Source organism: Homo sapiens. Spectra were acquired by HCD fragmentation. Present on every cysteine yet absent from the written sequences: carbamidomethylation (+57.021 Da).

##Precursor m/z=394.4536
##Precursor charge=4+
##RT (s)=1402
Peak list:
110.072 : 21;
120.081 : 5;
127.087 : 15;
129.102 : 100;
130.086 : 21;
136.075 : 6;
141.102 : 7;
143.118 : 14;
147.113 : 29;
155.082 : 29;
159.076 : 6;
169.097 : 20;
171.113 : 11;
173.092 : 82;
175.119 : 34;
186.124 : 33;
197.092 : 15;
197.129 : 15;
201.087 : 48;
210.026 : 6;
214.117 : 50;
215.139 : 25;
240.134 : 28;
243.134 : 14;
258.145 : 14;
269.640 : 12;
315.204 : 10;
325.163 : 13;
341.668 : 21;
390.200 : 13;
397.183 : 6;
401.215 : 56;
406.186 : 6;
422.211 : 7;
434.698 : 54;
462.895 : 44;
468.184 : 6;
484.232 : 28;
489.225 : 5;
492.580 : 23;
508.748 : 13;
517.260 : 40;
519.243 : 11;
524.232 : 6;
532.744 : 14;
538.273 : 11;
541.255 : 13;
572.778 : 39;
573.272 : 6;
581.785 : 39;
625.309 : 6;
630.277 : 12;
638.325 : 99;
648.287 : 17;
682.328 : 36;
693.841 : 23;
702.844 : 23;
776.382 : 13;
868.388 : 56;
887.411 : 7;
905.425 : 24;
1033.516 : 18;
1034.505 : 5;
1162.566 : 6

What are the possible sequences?
1. VAEIEKEKEENEK [99%]

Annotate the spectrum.
y1-H2O at 129.102 | y1-NH3 at 130.086 | a2 at 143.118 | y1 at 147.113 | b2 at 171.113 | y2-H2O at 258.145 | y3 at 390.200 | y12+++ at 492.580 | y8-NH3++ at 508.748 | y8++ at 517.260 | y4 at 519.243 | y9-H2O++ at 572.778 | y9-NH3++ at 573.272 | y9++ at 581.785 | y5-H2O at 630.277 | y10++ at 638.325 | y5 at 648.287 | y11-H2O++ at 693.841 | y11++ at 702.844 | y6 at 776.382 | y7-H2O at 887.411 | y7 at 905.425 | y8 at 1033.516 | y9 at 1162.566

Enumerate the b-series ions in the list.
b2.